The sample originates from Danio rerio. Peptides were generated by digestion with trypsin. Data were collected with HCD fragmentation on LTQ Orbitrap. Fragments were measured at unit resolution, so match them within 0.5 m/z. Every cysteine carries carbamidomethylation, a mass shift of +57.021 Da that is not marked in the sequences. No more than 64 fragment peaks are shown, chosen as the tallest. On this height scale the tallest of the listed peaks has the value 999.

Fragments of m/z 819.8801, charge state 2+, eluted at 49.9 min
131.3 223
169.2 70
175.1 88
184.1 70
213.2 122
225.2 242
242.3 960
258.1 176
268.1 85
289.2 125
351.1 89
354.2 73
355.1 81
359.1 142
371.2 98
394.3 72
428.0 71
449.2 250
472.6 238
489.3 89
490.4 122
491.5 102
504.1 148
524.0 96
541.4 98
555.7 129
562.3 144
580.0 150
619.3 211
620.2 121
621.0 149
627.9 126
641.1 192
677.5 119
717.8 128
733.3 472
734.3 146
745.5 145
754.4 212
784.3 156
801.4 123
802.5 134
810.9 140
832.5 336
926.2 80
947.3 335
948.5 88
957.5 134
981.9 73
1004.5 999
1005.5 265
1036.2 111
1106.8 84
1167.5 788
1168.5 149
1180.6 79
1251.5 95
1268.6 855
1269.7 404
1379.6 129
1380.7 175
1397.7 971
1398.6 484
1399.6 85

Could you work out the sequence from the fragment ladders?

Precursor m/z 819.8801, charge 2+, neutral mass 1637.746 Da.

y ladder, read from the C-terminal end, beginning with water plus a proton (19.018):
y1 175.1: +156.1 = R
y2 289.2: +114.1 = N
y3 449.2: +160.0 = C(+57.02)
y4 562.3: +113.1 = L/I
y5 619.3: +57.0 = G
y6 733.3: +114.0 = N
y7 832.5: +99.2 = V
y8 947.3: +114.8 = D
y9 1004.5: +57.2 = G
y10 1167.5: +163.0 = Y
y11 1268.6: +101.1 = T
y12 1397.7: +129.1 = E
Remaining mass between the last y ion and MH+: 241.1 = a gap consistent with K/Q + L/I

b ladder from the N-terminus, baseline proton = 1.007:
b2 242.3: +241.3 = a gap consistent with K/Q + L/I
b3 371.2: +128.9 = E

Together the steps give [241.3]ETYGDVNGLCNR, with each open stretch written as its mass. L = Leu or Ile.

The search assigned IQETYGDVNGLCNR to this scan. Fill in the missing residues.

The gap of 241.3 is IQ, calculated 241.143.
Peptide mass: 1637.747 Da (calculated).

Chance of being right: 99%
Ions assigned: y1+ = 175.1; b2-NH3+ = 225.2; b2+ = 242.3; y2+ = 289.2; b3-NH3+ = 354.2; b3+ = 371.2; y3+ = 449.2; y4+ = 562.3; y5+ = 619.3; y6+ = 733.3; y6+ iso1 = 734.3; parent-H2O++ = 810.9; y7+ = 832.5; y8+ = 947.3; y8+ iso1 = 948.5; y9+ = 1004.5; y9+ iso1 = 1005.5; y10+ = 1167.5; y10+ iso1 = 1168.5; y11+ = 1268.6; y11+ iso1 = 1269.7; y12+ = 1397.7; y12+ iso1 = 1398.6